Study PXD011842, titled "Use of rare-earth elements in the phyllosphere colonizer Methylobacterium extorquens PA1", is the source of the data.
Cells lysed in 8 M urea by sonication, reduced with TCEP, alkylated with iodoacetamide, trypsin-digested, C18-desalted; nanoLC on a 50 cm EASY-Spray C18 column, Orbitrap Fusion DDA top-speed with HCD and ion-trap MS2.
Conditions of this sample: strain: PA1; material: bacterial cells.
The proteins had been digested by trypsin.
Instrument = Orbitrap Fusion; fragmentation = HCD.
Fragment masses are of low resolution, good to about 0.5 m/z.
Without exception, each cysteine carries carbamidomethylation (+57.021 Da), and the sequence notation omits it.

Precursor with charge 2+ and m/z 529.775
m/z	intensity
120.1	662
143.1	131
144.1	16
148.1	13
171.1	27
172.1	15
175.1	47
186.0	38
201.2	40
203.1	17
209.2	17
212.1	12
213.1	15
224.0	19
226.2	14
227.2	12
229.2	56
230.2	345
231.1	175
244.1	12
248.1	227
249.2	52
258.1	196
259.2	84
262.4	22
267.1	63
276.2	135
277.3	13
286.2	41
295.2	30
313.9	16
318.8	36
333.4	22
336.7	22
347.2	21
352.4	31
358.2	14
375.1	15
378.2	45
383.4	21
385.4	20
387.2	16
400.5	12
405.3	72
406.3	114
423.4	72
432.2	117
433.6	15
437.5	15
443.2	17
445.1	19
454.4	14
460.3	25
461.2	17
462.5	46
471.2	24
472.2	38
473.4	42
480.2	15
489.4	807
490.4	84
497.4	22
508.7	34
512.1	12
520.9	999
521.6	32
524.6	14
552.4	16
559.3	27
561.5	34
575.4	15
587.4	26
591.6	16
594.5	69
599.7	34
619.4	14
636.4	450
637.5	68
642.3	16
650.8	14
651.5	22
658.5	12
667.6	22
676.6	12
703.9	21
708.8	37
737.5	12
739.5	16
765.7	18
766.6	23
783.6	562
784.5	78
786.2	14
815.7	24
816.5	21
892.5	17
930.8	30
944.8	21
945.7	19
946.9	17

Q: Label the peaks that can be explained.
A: 120.1 (imm(F)); 175.1 (y1); 248.1 (a2); 258.1 (b2-H2O); 276.2 (b2 or y2); 318.8 (y6 2+); 405.3 (b3-H2O); 406.3 (b3-NH3); 423.4 (b3); 432.2 (y4); 489.4 (y5); 490.4 (y5 iso1); 520.9 (prec-H2O 2+); 636.4 (y6); 637.5 (y6 iso1); 783.6 (y7); 784.5 (y7 iso1)

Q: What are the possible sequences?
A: QFFFGGVTR (confidence 99%)

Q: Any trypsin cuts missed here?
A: It has none.

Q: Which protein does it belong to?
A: Universal stress protein (KEC54_19280, A0AAX3WAQ6), residues 264 to 272; it is shared, with other genes numbering 2.

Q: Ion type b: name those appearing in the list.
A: b3.